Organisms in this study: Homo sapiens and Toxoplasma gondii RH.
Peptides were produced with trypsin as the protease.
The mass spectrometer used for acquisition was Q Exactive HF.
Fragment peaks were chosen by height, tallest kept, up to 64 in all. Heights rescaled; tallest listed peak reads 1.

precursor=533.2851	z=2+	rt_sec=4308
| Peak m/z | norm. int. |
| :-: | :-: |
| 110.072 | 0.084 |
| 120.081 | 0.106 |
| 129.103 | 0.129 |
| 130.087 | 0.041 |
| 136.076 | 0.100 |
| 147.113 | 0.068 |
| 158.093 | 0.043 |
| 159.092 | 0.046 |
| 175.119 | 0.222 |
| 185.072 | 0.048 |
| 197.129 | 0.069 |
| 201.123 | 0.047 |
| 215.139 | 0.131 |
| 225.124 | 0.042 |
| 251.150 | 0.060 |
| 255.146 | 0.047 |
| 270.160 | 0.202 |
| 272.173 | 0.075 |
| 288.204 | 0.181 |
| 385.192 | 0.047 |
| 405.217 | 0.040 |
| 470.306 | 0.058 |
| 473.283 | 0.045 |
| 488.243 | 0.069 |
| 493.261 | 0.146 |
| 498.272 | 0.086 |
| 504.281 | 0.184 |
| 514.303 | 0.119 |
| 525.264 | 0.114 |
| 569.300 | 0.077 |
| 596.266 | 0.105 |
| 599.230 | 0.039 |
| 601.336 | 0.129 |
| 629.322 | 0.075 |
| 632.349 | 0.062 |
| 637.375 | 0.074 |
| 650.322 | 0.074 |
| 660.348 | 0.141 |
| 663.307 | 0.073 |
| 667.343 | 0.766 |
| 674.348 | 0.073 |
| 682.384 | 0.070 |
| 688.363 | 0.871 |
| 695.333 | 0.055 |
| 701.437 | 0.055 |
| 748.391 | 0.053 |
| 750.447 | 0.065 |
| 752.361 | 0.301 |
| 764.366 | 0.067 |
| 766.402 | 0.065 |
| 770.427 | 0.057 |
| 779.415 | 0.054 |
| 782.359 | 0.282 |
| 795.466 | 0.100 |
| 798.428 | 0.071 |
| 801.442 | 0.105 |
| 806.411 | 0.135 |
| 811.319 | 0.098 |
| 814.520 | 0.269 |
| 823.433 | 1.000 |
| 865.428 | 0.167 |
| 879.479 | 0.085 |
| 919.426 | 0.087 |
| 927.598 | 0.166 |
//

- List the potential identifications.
  EIGVYSELR
ID confidence: confident, 99%

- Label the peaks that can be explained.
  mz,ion
175.119,y1+
288.204,y2+
504.281,y4+
667.343,y5+
823.433,y7+
158.093,y1-NH3+
650.322,y5-NH3+
806.411,y7-NH3+
225.124,b2-H2O+
215.139,a2+
136.076,immonium Y